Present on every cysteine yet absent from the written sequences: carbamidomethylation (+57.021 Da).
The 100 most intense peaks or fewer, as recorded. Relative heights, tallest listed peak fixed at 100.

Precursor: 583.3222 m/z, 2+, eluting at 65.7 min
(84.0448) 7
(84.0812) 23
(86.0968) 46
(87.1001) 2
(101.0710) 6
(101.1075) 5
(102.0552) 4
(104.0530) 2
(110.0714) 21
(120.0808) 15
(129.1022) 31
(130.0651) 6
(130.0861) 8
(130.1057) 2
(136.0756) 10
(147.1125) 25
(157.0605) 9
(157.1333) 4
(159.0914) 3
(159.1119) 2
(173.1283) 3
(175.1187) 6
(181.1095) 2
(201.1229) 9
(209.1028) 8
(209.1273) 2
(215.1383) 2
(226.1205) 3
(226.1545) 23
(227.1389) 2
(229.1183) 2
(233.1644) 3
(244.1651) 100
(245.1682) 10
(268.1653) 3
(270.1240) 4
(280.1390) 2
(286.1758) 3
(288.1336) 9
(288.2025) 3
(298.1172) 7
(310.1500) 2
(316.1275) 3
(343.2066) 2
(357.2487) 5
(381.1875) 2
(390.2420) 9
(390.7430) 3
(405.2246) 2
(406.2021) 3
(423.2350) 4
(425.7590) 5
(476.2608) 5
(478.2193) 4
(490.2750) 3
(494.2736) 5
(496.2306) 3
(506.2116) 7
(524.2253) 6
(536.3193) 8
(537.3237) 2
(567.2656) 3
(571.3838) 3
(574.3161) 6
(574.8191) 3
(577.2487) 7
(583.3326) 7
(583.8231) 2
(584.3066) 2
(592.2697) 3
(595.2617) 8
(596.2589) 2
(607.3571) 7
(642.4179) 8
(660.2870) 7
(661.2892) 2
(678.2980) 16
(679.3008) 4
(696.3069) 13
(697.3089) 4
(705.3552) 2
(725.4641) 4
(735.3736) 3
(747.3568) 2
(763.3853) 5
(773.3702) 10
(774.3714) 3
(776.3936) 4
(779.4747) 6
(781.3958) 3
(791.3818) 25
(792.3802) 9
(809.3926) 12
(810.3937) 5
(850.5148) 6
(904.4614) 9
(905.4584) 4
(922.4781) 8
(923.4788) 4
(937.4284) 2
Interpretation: EWAHATIIPK
Match probability: 99%
Could also be: none in contention
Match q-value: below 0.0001
Protein: Serine/threonine-protein phosphatase 2A 65 kDa regulatory subunit A alpha isoform (Ppp2r1a, Q76MZ3)
Location: 476-485
Organism: Mus musculus
Fragment assignments: 147.1125 [y1 +K], 244.1651 [y2 +P], 357.2487 [y3 +I], 571.3838 [y5 +TI], 642.4179 [y6 +A], 779.4747 [y7 +H], 390.2420 [y7 2+], 850.5148 [y8 +A], 425.7590 [y8 2+], 316.1275 [b2 +EW], 524.2253 [b4 +AH], 595.2617 [b5 +A], 696.3069 [b6 +T], 809.3926 [b7 +I], 922.4781 [b8 +I], 129.1022 [y1-H2O], 130.0861 [y1-NH3], 226.1545 [y2-H2O], 227.1389 [y2-NH3], 298.1172 [b2-H2O], 506.2116 [b4-H2O], 577.2487 [b5-H2O], 678.2980 [b6-H2O], 791.3818 [b7-H2O], 904.4614 [b8-H2O], 102.0552 [a1], 288.1336 [a2], 496.2306 [a4], 567.2656 [a5], 781.3958 [a7], 574.3161 [parent-H2O 2+], 181.1095 [AH-CO internal], 209.1028 [AH internal], 215.1383 [TI internal], 268.1653 [ATI-H2O internal], 280.1390 [AHA internal], 286.1758 [ATI internal], 310.1500 [HAT internal], 381.1875 [AHAT internal], 423.2350 [HATI internal], 84.0448 [E-H2O immonium], 84.0812 [K-NH3 immonium], 86.0968 [L/I immonium], 101.1075 [K immonium], 110.0714 [H immonium], 159.0914 [W immonium], 87.1001 [L/I immonium isotope], 130.1057 [y1-H2O isotope], 245.1682 [y2 isotope], 390.7430 [y7 2+ isotope], 574.8191 [parent-H2O 2+ isotope], 679.3008 [b6-H2O isotope], 697.3089 [b6 isotope], 792.3802 [b7-H2O isotope], 810.3937 [b7 isotope], 905.4584 [b8-H2O isotope], 923.4788 [b8 isotope]

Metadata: Sample: Mus musculus. Cleavage enzyme: trypsin. Fragmentation by HCD; spectra measured on Q Exactive Plus.